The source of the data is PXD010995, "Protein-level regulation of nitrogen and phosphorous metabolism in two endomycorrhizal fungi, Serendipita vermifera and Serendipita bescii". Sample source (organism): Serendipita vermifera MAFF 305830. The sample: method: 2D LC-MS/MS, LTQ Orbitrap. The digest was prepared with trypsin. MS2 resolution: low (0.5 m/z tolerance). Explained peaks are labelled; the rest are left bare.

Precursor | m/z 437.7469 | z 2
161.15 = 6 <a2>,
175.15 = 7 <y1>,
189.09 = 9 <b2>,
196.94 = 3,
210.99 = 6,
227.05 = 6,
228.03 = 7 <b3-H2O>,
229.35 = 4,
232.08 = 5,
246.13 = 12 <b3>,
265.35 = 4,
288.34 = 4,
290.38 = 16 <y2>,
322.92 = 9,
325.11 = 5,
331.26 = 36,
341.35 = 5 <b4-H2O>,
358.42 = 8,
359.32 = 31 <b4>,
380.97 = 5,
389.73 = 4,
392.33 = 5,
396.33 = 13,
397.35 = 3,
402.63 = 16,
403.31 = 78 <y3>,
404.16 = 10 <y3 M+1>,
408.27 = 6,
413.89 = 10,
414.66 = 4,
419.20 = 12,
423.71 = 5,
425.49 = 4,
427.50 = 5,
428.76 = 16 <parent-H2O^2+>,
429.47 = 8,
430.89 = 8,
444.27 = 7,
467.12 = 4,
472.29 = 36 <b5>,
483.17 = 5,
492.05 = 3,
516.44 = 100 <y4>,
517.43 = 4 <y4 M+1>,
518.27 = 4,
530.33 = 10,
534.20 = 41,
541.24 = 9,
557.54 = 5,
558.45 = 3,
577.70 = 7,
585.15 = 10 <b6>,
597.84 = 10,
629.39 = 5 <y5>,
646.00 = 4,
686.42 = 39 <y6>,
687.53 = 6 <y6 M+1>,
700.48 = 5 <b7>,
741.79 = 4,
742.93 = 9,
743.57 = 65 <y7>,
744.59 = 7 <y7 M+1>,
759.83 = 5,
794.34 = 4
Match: MGGLLLDR 99%
Calculated mass: 873.4742 Da
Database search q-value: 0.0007
Source protein: Glucooligosaccharide oxidase (M408DRAFT_76279, A0A0C3AW24)
Protein positions: 184-191
Organism: Serendipita vermifera
Neutral mass: 873.479 Da
Order taken from the database: none